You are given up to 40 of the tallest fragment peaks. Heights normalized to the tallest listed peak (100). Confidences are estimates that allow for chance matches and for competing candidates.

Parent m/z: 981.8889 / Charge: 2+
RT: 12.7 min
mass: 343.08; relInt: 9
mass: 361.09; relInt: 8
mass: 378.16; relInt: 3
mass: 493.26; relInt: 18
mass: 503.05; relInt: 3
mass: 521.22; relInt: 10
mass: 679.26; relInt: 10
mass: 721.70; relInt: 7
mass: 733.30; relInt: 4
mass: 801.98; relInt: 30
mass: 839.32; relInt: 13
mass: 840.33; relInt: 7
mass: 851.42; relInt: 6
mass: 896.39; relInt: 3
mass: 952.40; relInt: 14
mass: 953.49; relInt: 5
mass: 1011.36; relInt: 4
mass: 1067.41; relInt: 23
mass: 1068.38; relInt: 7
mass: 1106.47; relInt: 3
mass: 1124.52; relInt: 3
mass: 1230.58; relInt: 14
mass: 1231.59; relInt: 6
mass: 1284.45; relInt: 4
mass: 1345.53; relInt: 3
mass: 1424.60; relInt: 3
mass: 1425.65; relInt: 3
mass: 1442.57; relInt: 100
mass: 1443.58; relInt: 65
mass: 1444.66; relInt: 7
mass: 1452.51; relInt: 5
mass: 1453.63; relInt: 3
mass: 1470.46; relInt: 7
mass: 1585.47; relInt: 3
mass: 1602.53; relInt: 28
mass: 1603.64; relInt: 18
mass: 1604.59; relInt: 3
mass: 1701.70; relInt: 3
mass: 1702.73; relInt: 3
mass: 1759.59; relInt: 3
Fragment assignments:
ion	m/z
y12	1442.57
y12 M+1	1443.58
y13^2	801.98
y13	1602.53
y9	1067.41
y13 M+1	1603.64
y4	493.26
y10	1230.58
y8	952.40
y7	839.32
y6	679.26
b4	521.22
b3-H2O	343.08
b3	361.09
y7 M+1	840.33
y12^2	721.70
y9 M+1	1068.38
b12	1470.46
y14^2	851.42
y10 M+1	1231.59
y8 M+1	953.49
b12-H2O	1452.51
b8	1011.36
b6	733.30
b10	1284.45
b4-H2O	503.05
b7	896.39
y11	1345.53
y12-H2O	1424.60
y12-H2O M+1	1425.65
b12-H2O M+1	1453.63
b9-H2O	1106.47
y13-NH3	1585.47
b9	1124.52
b14	1759.59
y14	1701.70
y14 M+1	1702.73
Best candidate: C[Propionamide]SVC[Carbamidomethyl]PDYDLC[Carbamidomethyl]SVC[Carbamidomethyl]EGK (confidence 75%)
Precursor neutral mass: 1961.763 Da

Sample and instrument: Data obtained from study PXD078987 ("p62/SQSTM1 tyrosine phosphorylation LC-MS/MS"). Origin (species): Homo sapiens. enzyme=trypsin. Fragmentation was carried out by CID, with LTQ Orbitrap Elite as the instrument. Fragments were measured at unit resolution, so match them within 0.5 m/z.